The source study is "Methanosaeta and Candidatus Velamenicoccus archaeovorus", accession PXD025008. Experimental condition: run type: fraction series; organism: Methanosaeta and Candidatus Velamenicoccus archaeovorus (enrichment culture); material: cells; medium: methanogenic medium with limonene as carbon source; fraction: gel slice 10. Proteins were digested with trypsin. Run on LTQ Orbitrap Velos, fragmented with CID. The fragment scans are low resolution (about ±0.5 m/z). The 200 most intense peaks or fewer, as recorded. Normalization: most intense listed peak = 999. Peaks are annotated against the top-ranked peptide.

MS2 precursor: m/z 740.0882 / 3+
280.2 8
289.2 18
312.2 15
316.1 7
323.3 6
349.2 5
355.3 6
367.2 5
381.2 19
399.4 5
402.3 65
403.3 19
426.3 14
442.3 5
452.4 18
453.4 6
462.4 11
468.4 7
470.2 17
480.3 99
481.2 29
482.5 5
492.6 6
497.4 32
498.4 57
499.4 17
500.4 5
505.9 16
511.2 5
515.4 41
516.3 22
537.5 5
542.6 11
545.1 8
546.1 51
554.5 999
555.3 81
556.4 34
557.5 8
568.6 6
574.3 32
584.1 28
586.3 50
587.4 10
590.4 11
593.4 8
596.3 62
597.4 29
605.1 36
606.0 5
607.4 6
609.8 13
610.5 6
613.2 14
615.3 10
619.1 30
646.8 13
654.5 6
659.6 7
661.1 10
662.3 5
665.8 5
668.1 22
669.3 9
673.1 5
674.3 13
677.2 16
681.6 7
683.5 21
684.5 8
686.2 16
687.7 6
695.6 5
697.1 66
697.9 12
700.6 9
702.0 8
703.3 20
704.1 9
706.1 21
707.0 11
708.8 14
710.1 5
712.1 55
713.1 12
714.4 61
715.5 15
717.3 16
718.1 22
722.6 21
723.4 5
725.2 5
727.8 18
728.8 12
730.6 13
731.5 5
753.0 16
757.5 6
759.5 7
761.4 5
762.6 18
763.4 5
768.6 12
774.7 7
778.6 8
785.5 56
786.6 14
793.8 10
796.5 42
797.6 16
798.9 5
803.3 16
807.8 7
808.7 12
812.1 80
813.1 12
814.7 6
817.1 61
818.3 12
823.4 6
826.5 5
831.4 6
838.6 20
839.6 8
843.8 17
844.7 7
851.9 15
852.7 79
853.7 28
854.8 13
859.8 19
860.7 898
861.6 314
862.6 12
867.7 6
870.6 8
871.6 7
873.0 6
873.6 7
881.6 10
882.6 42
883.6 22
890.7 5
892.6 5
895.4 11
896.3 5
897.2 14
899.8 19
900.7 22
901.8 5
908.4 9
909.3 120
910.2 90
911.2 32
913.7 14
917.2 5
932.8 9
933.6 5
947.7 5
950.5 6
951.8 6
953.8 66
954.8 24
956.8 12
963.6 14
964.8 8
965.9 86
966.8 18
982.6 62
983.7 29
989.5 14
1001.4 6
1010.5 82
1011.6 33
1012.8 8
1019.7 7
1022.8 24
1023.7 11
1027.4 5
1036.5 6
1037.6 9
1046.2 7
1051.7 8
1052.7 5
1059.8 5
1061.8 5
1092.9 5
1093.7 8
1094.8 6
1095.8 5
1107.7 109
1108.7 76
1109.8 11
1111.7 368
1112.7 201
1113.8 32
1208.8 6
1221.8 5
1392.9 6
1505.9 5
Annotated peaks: 402.3 -> y(3) +LNR, 515.4 -> y(4) +I, 586.3 -> y(5) +A, 714.4 -> y(6) +Q, 785.5 -> y(7) +A, 1010.5 -> y(9) +PQ, 1107.7 -> y(10) +P, 554.5 -> y(10) 2+, 619.1 -> y(11) 2+ +E, 712.1 -> y(13) 2+ +GE, 812.1 -> y(15) 2+ +SL, 497.4 -> b(5), 796.5 -> b(8) +VSL, 982.6 -> b(10) +GE, 1111.7 -> b(11) +E, 605.1 -> b(12) 2+ +P, 817.1 -> b(16) 2+, 909.3 -> b(18) 2+ +AI, 965.9 -> b(19) 2+ +L, 1022.8 -> b(20) 2+ +N, 498.4 -> y(4)-NH3, 480.3 -> b(5)-NH3, 403.3 -> y(3) iso1, 481.2 -> b(5)-NH3 iso1, 499.4 -> y(4)-NH3 iso1, 587.4 -> y(5) iso1, 715.5 -> y(6) iso1, 786.6 -> y(7) iso1, 797.6 -> b(8) iso1, 983.7 -> b(10) iso1, 1011.6 -> y(9) iso1, 1108.7 -> y(10) iso1, 1112.7 -> b(11) iso1
Sequences that fit:
- KLLAAVSLGEEPPQAQAILNR [0.99]
Modified residues: none | Formula: C98H168N28O30 | Precursor error: -2.4 ppm | Explained intensity: 47% | Observed mass: 2217.243 Da